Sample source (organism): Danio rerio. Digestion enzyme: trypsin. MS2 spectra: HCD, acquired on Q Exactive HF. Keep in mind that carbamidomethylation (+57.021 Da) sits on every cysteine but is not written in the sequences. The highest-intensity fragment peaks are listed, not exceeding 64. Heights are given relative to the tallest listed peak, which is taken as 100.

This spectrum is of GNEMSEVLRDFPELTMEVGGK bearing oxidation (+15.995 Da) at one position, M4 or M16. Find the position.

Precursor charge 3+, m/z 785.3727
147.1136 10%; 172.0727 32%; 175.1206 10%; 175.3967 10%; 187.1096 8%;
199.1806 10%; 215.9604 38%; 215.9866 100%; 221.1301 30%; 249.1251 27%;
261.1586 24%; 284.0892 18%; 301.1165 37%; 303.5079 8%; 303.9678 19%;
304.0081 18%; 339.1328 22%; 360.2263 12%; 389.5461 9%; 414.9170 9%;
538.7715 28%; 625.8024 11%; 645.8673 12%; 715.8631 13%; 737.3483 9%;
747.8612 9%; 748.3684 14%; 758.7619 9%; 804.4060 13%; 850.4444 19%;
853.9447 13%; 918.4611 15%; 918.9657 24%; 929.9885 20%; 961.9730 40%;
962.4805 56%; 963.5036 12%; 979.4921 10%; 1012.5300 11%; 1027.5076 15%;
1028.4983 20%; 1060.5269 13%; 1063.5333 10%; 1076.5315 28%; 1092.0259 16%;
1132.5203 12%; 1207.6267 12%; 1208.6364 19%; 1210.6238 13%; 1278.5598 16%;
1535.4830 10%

y10 2+ at 538.7715, y17 2+ at 961.9730 and y10 at 1076.5315 will fit M16 but will not fit M4. The site turns out to be M16: GNEMSEVLRDFPELTM(ox)EVGGK.

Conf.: 0.99
Assigned peaks: y1 at 147.1136 | y3 at 261.1586 | y4 at 360.2263 | y7 at 737.3483 | y8 at 850.4444 | y9 at 979.4921 | y10 at 1076.5315 | y10 2+ at 538.7715 | y13 2+ at 747.8612 | y14 2+ at 804.4060 | y15 2+ at 853.9447 | y16 2+ at 918.4611 | y17 2+ at 961.9730 | y18 2+ at 1027.5076 | y19 2+ at 1092.0259 | b2 at 172.0727 | b3 at 301.1165 | b11 at 1278.5598 | y2-NH3 at 187.1096 | y10-CH4SO at 1012.5300 | y17-CH4SO 2+ at 929.9885 | b3-NH3 at 284.0892 | y13 2+ isotope at 748.3684 | y16 2+ isotope at 918.9657 | y17 2+ isotope at 962.4805